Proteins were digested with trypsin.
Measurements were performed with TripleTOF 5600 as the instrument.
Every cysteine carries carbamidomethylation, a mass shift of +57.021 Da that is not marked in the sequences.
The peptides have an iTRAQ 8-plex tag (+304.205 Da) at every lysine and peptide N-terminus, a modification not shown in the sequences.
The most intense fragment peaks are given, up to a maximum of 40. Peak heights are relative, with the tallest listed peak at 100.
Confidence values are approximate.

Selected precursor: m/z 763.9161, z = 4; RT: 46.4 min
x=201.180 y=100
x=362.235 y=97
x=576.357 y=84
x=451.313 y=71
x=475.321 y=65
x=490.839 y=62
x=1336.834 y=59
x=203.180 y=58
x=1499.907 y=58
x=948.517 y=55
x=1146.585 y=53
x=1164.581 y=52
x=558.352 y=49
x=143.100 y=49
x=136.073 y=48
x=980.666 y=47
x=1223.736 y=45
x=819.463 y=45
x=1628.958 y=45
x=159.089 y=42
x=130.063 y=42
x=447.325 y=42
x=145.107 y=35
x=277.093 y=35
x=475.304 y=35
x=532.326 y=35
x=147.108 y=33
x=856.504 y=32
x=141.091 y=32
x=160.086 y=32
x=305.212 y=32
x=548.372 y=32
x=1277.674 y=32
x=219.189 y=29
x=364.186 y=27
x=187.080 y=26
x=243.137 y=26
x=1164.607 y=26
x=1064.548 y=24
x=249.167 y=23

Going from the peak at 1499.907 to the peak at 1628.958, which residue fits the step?
The residue mass of glutamate (E) is 129.043, which matches the gap of 129.051.

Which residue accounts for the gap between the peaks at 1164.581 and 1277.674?
The distance between the peaks is 113.093, which fits the residue mass of leucine or isoleucine (L/I), 113.084.

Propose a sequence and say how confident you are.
{"GITWGEDTLM[+15.9949]EYLENPKK": "99%"}

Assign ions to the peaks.
451.313  y1
980.666  y3
490.839  y3^2
1223.736  y5
1336.834  y6
1499.907  y7
1628.958  y8
362.235  b1
475.321  b2
576.357  b3
819.463  b5
948.517  b6
1164.581  b8
1277.674  b9
558.352  b3-H2O
1146.585  b8-H2O
447.325  a2
548.372  a3
136.073  imm(Y)
159.089  imm(W)
305.212  whole tag

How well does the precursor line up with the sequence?
That is an error of -0.1 ppm, since the calculated m/z is 763.9162.

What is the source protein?
Cytochrome c, somatic (Cycs, P62897), residues 57 to 74.

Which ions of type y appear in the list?
y1, y3, y5, y6, y7 and y8.

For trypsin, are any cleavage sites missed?
The number of missed sites is 1: after K17.